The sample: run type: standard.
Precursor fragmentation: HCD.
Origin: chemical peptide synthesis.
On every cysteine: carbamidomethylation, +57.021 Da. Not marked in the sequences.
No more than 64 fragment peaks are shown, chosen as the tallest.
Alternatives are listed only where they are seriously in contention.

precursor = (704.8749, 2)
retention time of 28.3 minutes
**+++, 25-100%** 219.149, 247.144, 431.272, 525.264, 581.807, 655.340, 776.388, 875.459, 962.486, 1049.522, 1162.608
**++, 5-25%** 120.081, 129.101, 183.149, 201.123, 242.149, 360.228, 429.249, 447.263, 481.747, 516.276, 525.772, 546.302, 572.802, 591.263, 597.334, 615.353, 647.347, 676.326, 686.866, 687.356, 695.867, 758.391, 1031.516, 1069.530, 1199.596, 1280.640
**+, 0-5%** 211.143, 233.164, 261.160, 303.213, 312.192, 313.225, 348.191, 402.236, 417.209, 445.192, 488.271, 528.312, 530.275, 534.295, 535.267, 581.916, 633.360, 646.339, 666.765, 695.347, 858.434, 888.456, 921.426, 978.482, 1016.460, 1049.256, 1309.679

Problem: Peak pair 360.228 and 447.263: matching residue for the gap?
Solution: Taking the difference yields 87.035, in agreement with serine (S), residue mass 87.032.

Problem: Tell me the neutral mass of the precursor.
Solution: The expression (m/z − 1.00728) × 2 evaluates to 1407.735 Da.

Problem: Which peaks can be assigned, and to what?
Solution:
- y(2), 303.213
- y(3), 431.272
- y(4), 546.302
- y(5), 647.347
- y(6), 776.388
- y(7), 875.459
- y(8), 962.486
- y(8)(2+), 481.747
- y(9), 1049.522
- y(9)(2+), 525.264
- y(10), 1162.608
- y(10)(2+), 581.807
- y(11), 1309.679
- y(11)(2+), 655.340
- b(2), 247.144
- b(3), 360.228
- b(4), 447.263
- b(5), 534.295
- b(6), 633.360
- b(9), 978.482
- y(1)-H2O, 129.101
- y(7)-NH3, 858.434
- y(9)-H2O, 1031.516
- y(10)-H2O(2+), 572.802
- y(11)-H2O(2+), 646.339
- b(4)-H2O, 429.249
- b(5)-H2O, 516.276
- b(6)-H2O, 615.353
- a(2), 219.149
- p-H2O(2+), 695.867
- internal-LS, 201.123
- internal-FL-CO, 233.164
- internal-FL, 261.160
- internal-FLS, 348.191
- internal-VETD, 445.192
- F immonium, 120.081

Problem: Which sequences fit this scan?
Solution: VFLSSVETDQRK - 0.99

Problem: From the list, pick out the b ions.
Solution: b2, b3, b4, b5, b6 and b9.

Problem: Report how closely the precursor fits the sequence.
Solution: -0.4 ppm, based on a calculated m/z of 704.8752.

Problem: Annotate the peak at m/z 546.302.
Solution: At m/z 546.302: y(4), corresponding to the last 4 residues (DQRK), charge 1+.